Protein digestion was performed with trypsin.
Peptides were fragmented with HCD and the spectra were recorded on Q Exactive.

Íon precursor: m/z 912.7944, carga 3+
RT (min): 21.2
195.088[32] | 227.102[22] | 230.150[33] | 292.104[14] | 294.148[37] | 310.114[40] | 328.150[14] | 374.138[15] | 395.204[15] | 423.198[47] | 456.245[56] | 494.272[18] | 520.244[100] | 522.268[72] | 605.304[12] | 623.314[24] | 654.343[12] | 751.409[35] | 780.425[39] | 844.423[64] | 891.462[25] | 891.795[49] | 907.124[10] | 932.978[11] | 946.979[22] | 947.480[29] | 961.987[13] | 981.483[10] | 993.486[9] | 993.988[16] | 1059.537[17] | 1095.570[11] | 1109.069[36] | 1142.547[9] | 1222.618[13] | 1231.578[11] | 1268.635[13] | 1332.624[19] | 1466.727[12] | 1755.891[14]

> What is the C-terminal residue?
K = lysine.

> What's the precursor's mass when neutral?
Evaluating 3 × (m/z − 1.00728) gives 2735.361 Da.

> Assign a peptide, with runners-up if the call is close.
HGDLVTKPETLNVTSYHPGAVPEM(ox)K, confident

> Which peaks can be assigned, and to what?
m/z 195.088: b2
m/z 227.102: internal PE
m/z 230.150: y2-CH4SO
m/z 292.104: b3-H2O
m/z 294.148: y2
m/z 310.114: b3
m/z 328.150: internal PET
m/z 374.138: internal PEM(ox)
m/z 395.204: a4
m/z 423.198: b4
m/z 456.245: y4-CH4SO
m/z 494.272: a5
m/z 520.244: y4
m/z 522.268: b5
m/z 605.304: b6-H2O
m/z 623.314: b6
m/z 654.343: internal PETLNV
m/z 751.409: b7
m/z 780.425: y8-CH4SO
m/z 844.423: y8
m/z 891.462: precursor-CH4SO+++
m/z 891.795: precursor-CH4SO+++ 13C
m/z 907.124: precursor-NH3+++
m/z 946.979: b17++
m/z 947.480: b17++ 13C
m/z 981.483: y9
m/z 993.486: y18++
m/z 993.988: y18++ 13C
m/z 1059.537: b20++
m/z 1109.069: b21++
m/z 1231.578: y11
m/z 1268.635: y12-CH4SO
m/z 1332.624: y12
m/z 1755.891: b16

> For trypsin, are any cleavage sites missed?
None were missed.

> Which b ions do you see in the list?
b2, b3, b4, b5, b6, b7, b16, b17, b20 and b21.

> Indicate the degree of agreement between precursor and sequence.
The error is +0.9 ppm, given a calculated m/z of 912.7936.